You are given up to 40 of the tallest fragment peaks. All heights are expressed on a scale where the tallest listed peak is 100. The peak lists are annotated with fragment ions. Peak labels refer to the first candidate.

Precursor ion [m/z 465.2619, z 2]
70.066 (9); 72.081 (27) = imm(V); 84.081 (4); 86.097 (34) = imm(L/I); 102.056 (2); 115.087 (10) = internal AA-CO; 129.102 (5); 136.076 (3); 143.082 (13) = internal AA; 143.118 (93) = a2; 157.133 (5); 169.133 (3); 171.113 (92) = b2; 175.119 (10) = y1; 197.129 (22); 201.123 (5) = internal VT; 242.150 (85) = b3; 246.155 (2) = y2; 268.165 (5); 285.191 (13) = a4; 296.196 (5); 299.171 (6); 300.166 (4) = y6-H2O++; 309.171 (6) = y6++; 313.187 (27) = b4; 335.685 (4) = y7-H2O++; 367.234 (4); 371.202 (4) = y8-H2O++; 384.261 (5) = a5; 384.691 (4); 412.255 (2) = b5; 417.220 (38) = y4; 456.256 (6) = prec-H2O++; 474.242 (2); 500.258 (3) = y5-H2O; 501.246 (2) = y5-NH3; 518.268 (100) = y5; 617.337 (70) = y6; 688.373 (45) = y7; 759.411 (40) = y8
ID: GLAAVTGNAR [very strong]
Formula: C38H68N14O13 | Theoretical neutral mass: 928.5090 Da | Precursor mass error: +0.2 ppm | Explained intensity: 90% | Backbone bonds with an ion: 7 of 9 | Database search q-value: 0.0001 | Observed mass: 928.509 Da | Residues the ladder does not order: G1-L2, G7-N8

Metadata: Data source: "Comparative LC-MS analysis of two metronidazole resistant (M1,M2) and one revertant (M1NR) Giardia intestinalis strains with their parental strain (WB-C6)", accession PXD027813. Organism: Giardia lamblia ATCC 50803. Sample conditions: material: trophozoite cells; medium: TYI-S-33; strain: WB-C6; genotype: parental, metronidazole sensitive. The protein sample was treated with trypsin for digestion. The instrument was Q Exactive Plus, and the fragmentation method was HCD.